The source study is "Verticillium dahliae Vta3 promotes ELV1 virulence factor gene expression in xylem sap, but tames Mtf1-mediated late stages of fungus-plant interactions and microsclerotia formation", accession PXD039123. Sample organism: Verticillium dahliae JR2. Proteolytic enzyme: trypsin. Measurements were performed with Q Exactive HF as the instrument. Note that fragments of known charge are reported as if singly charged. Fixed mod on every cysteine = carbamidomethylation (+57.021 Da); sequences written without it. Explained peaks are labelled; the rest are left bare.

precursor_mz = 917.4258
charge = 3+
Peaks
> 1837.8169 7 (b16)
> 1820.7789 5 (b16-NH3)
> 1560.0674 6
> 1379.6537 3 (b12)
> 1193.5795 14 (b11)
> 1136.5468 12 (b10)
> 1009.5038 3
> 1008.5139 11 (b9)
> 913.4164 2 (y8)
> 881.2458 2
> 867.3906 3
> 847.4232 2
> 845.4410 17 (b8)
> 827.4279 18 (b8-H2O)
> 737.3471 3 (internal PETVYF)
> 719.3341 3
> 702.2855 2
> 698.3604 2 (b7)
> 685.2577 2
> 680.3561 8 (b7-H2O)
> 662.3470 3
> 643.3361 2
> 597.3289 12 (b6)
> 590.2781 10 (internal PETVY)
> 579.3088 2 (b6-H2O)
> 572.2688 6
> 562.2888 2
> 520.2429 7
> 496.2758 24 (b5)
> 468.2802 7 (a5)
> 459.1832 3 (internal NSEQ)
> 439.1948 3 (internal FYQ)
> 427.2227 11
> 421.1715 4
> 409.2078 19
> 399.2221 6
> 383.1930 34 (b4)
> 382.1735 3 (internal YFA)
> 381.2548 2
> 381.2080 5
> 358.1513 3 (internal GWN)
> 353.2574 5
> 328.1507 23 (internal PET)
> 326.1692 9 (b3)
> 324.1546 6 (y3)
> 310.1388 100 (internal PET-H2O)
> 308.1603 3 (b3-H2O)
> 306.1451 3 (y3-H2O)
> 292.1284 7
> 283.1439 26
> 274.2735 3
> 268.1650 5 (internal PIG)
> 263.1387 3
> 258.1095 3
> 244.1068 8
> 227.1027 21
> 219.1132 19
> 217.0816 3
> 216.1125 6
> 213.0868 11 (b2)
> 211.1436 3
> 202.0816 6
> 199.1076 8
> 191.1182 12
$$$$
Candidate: DPIGITTFYQGWNSEQPETVYFAS [99%]
Monoisotopic mass: 2749.2548 Da
Precursor error: +0.3 ppm
Share of listed intensity explained: 62%
Bonds covered: 13 of 23
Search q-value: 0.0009
Protein match: asparagine synthase (glutamine-hydrolyzing) (BJF96_g2587, A0A2J8E0F2)
Neutral mass: 2749.256 Da
Stretches of unproven order: D1-P2, N13-Q16, P17-Y21, F22-S24